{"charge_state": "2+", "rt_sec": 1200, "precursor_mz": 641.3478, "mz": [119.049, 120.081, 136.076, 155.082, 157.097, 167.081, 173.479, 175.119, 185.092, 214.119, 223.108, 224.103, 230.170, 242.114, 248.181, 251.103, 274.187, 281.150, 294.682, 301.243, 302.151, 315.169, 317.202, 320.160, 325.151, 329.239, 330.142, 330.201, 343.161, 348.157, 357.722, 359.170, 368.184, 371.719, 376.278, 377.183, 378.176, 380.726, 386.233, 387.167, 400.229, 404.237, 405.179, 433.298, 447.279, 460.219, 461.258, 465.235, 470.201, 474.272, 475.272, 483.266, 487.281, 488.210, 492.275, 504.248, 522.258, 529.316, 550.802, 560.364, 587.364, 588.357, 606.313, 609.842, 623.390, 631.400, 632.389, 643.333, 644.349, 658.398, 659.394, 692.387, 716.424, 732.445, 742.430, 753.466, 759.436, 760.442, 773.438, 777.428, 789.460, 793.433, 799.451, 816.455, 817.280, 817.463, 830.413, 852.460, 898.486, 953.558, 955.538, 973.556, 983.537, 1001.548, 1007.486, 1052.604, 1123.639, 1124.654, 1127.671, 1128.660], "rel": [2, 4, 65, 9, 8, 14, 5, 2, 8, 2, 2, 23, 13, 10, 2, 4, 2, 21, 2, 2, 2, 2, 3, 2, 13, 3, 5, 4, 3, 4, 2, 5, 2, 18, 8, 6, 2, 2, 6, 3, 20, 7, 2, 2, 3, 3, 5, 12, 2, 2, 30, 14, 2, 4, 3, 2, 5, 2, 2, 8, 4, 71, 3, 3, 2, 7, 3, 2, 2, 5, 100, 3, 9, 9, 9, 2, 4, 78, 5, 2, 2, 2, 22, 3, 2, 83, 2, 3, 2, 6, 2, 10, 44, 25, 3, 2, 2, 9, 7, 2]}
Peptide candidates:
1) [+229.1629]-SSALATGPSYV (confidence 0.99)
PTMs: a TMT 6/10/11-plex tag on the N-terminus | Formula: C54[13C]4H93N12[15N]O19 | Calculated mass: 1280.6815 Da | Precursor mass error: -0.4 ppm | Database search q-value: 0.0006 | Termini: one end was not made by the enzyme | Stretches of unproven order: Y10-V11
Peak assignments: 281.150 (y2), 368.184 (y3), 465.235 (y4), 522.258 (y5), 317.202 (b1), 404.237 (b2), 475.272 (b3), 588.357 (b4), 659.394 (b5), 760.442 (b6), 817.463 (b7), 1001.548 (b9), 504.248 (y5-H2O), 742.430 (b6-H2O), 799.451 (b7-H2O), 983.537 (b9-H2O), 447.279 (a3), 560.364 (a4), 631.400 (a5), 732.445 (a6), 973.556 (a9), 155.082 (internal GP), 157.097 (internal PS-CO), 167.081 (internal PS-H2O), 185.092 (internal PS), 223.108 (internal SY-CO), 224.103 (internal GPS-H2O), 242.114 (internal GPS), 251.103 (internal SY), 343.161 (internal TGPS), 348.157 (internal PSY), 405.179 (internal GPSY), 136.076 (Y immonium), 230.170 (whole tag)

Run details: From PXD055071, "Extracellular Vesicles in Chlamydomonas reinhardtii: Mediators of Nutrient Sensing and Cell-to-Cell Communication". Taxon: Chlamydomonas reinhardtii. Sample details: material: extracellular vesicles from culture medium. Protein digestion was performed with trypsin. Instrument: Orbitrap Fusion; fragmentation: HCD.